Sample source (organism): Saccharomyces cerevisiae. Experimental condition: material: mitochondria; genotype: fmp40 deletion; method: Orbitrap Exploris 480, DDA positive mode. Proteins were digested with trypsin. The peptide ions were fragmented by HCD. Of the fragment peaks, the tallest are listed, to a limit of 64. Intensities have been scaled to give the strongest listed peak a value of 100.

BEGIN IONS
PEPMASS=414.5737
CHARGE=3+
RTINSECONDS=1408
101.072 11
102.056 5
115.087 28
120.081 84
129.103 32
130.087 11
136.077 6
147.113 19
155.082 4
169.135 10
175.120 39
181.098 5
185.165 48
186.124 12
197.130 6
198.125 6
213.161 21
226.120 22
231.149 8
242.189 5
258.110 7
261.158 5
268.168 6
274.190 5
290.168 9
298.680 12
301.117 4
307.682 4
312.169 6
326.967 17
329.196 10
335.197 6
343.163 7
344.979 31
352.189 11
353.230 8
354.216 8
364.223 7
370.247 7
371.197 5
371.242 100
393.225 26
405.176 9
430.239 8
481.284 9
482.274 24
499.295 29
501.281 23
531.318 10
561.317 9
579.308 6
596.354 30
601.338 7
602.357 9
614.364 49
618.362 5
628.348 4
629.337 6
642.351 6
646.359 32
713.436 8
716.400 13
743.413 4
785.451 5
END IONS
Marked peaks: {"371.24": "y3", "120.08": "imm(F)", "175.12": "y1", "646.36": "b5", "596.35": "y5", "499.30": "b4", "482.27": "y4-NH3", "226.12": "int(PQ)", "298.68": "y5^2", "186.12": "y3^2", "101.07": "imm(Q)", "169.14": "int(PV-CO)", "290.17": "y5-NH3^2", "481.28": "b4-H2O", "353.23": "y3-H2O", "354.22": "y3-NH3", "370.25": "b3", "258.11": "int(QE)", "629.34": "b5-NH3", "197.13": "int(PV)", "198.13": "int(PQ-CO)", "274.19": "y2", "618.36": "a5", "102.06": "imm(E)", "242.19": "b2", "371.20": "int(LQE)", "628.35": "b5-H2O", "743.41": "b6"}
Top hit: KLQEFPQPVR
Conf.: 99%
Modifications: none; Molecular formula: C57H92N16O15; Monoisotopic mass: 1240.6928 Da; Mass error: +5.2 ppm; Backbone bonds with an ion: 8 of 9; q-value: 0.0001; Residues the ladder does not order: K1-L2